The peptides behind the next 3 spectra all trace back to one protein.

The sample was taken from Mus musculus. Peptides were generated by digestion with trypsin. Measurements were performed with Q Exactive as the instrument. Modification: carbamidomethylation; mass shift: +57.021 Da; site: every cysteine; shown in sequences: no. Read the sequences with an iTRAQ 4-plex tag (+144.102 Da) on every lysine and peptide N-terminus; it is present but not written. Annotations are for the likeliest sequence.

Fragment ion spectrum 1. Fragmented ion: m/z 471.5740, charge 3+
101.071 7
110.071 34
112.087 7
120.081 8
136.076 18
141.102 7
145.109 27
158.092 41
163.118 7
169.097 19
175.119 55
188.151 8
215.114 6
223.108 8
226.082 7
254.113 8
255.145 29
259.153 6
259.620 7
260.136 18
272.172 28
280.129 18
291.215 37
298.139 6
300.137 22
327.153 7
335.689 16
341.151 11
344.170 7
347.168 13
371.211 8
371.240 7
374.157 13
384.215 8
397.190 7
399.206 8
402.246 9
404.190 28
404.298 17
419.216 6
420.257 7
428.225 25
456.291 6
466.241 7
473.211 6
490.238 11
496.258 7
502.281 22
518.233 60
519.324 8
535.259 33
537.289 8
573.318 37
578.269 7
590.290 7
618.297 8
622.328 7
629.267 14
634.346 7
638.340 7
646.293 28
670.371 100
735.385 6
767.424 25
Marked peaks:
175.119,y1
272.172,y2
371.240,y3
502.281,y4
573.318,y5
670.371,y6
335.689,y6++
767.424,y7
384.215,y7++
260.136,b1
347.168,b2
404.190,b3
518.233,b4
646.293,b5
158.092,y1-NH3
255.145,y2-NH3
629.267,b5-NH3
490.238,a4
618.297,a5
141.102,int. PA-CO
169.097,int. PA
300.137,int. PAM
397.190,int. PPAM
399.206,int. PAMV
496.258,int. PPAMV
101.071,imm. Q
112.087,imm. R-NH3
145.109,cleaved tag
Possible sequences:
1. DSGNQPPAMVPR - very strong

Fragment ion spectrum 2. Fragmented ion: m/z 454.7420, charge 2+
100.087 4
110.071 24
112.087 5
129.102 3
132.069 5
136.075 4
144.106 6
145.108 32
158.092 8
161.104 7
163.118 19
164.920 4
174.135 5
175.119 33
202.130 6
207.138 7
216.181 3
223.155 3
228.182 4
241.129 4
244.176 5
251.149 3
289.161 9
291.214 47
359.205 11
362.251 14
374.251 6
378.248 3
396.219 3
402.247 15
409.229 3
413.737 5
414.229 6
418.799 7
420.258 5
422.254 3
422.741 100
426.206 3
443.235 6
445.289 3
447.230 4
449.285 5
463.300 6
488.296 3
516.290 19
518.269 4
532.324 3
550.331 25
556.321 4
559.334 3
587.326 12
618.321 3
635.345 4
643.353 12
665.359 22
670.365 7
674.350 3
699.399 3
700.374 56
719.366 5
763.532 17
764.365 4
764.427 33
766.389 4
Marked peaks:
175.119,y1
202.130,b1
289.161,b2
402.247,b3
516.290,b4
587.326,b5
158.092,y1-NH3
443.235,y4-CH4SO
556.321,y5-CH4SO
643.353,y6-CH4SO
670.365,b6-CH4SO
174.135,a1
374.251,a3
488.296,a4
559.334,a5
422.741,p-CH4SO++
112.087,imm. R-NH3
145.108,cleaved tag
Possible sequences:
1. GSINAM[Oxidation]R - very strong

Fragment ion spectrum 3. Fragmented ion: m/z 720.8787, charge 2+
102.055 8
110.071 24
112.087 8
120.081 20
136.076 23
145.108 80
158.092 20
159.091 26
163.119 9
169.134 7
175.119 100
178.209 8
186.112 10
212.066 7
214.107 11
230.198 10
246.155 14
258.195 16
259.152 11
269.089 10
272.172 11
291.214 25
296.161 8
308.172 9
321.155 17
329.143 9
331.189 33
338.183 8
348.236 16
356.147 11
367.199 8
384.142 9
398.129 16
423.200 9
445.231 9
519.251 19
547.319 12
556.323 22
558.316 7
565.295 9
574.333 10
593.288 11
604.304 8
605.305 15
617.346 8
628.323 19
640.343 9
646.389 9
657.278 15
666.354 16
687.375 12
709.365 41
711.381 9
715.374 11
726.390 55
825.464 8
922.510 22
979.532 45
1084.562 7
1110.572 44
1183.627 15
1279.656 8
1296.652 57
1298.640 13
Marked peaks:
175.119,y1
246.155,y2
726.390,y7
825.464,y8
922.510,y9
979.532,y10
1110.572,y11
331.189,b1
519.251,b3
715.374,b5
158.092,y1-NH3
709.365,y7-NH3
687.375,a5
296.161,int. PPT
367.199,int. PPTA
112.087,imm. R-NH3
159.091,imm. W
145.108,cleaved tag
Possible sequences:
1. WMGPVPPTANAR - very strong

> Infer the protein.
Glutathione S-transferase kappa 1 (Gstk1, Q9DCM2).

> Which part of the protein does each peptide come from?
DSGNQPPAMVPR (50-61), GSINAMR (95-101), WMGPVPPTANAR (214-225).

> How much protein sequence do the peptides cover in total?
They account for 31 of the protein's 226 residues (14%).